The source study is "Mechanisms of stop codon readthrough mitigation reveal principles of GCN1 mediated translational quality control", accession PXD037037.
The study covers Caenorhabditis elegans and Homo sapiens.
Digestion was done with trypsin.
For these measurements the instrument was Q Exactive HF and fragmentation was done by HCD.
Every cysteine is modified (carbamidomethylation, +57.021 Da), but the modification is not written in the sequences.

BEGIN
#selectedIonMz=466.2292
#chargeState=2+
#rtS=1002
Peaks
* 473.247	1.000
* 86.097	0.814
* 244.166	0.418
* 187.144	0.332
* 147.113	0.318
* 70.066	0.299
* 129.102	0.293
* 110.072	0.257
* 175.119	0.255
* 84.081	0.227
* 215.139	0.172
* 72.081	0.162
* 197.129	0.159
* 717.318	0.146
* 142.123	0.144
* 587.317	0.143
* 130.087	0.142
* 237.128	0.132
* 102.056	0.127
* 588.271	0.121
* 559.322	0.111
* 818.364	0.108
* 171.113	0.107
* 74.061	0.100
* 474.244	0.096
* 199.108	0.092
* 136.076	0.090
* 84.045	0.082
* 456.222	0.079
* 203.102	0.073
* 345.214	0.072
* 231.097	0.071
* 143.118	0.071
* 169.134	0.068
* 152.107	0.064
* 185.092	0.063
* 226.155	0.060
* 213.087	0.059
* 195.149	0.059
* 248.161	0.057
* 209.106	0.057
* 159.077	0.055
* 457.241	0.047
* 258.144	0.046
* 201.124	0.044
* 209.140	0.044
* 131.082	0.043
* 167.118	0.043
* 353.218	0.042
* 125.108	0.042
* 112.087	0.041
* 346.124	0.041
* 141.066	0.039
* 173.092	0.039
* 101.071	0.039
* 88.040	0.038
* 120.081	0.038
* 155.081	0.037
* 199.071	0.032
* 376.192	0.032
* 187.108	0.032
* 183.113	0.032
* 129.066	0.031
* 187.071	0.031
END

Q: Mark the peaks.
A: y1 = 175.12, y3 = 376.19, y4 = 473.25, y4++ = 237.13, y5 = 588.27, y6 = 717.32, y7 = 818.36, b2 = 215.14, y4-NH3 = 456.22, b2-H2O = 197.13, a2 = 187.14, PS internal = 185.09, TE-CO internal = 203.10, DP internal = 213.09, TE internal = 231.10, TED internal = 346.12, P immonium = 70.07, T immonium = 74.06, E-H2O immonium = 84.05, L/I immonium = 86.10, D immonium = 88.04, E immonium = 102.06, R-NH3 immonium = 112.09

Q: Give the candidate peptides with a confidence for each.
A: LTEDPSNR (99%)

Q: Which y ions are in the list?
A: y1, y3, y4, y5, y6 and y7.

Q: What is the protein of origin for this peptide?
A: Glucose-methanol-choline oxidoreductase N-terminal domain-containing protein (chdh-1, Q18429, Caenorhabditis elegans), residues 56 to 63.

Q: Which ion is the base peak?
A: At m/z 473.247 the ion is y4, which denotes the last 4 residues (PSNR), charge 1+.

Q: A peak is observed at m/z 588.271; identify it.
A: For m/z 588.271, the assignment is y5: the last 5 residues (DPSNR), charge 1+.